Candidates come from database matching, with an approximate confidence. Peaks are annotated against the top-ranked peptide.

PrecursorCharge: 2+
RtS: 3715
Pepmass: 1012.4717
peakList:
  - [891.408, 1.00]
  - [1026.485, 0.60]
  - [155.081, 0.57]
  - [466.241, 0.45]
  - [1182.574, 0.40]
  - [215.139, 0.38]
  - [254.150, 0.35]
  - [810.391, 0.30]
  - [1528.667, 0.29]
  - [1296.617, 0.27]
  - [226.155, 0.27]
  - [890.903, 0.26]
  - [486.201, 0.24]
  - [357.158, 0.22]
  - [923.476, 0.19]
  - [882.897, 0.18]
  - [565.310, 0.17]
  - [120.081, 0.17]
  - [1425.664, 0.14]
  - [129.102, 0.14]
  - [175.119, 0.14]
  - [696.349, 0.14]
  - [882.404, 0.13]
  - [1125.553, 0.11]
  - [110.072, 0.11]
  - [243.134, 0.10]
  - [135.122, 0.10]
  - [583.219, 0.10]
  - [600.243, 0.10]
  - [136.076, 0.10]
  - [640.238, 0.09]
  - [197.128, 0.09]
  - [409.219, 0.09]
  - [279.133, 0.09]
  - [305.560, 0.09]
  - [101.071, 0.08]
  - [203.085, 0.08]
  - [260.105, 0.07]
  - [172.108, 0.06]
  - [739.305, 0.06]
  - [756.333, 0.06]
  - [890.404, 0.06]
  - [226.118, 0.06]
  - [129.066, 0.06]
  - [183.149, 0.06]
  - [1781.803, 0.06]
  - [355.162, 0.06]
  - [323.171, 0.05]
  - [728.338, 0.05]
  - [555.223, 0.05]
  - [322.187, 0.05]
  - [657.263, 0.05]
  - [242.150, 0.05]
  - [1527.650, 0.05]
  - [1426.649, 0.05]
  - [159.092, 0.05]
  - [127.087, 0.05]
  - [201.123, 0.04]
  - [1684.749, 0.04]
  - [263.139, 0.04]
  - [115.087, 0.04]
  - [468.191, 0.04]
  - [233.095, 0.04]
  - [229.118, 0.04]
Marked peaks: y1 (175.119); y2 (322.187); y3 (409.219); y4 (466.241); y5 (565.310); y6 (696.349); y7 (810.391); y8 (923.476); y9 (1026.485); y10 (1125.553); y11 (1182.574); y12 (1296.617); y13 (1425.664); y14 (1528.667); y16 (1684.749); y17 (1781.803); y17 2+ (891.408); b2 (243.134); y17-H2O 2+ (882.404); y17-NH3 2+ (882.897); a2 (215.139); internal PG-CO (127.087); internal PG (155.081); internal VC (203.085); internal PGV (254.150); internal GVC (260.105); internal PGVC (357.158); internal PGVCE (486.201); internal PGVCEN (600.243); imm(F) (120.081)
Best hit: EIPGVCENGVCINMVGSFR
P(correct): 99%
Modifications: none
Elemental formula: C85H138N24O27S3
Precursor error: -1.8 ppm
Intensity explained: 73%
Backbone bonds with an ion: 16 of 18
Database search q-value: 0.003
From protein: Fibrillin-1 (Fbn1, Q61554)
Position in protein: 1774-1792
Taxon: Mus musculus
Neutral mass: 2022.929 Da

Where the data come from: Sample: Mus musculus. Male mice were fed a heavy-lysine SILAC diet for 3-week pulses at different ages (weaning to 7 weeks, with or without a 3-week light chase; 12–15 weeks; 42–45 weeks). The study measured new protein incorporation into cartilage, bone, skin and plasma to follow proteome turnover during skeletal growth and ageing. Conditions of this sample: treatment: pulsed SILAC heavy lysine diet. Digestion was done with trypsin. These are HCD spectra.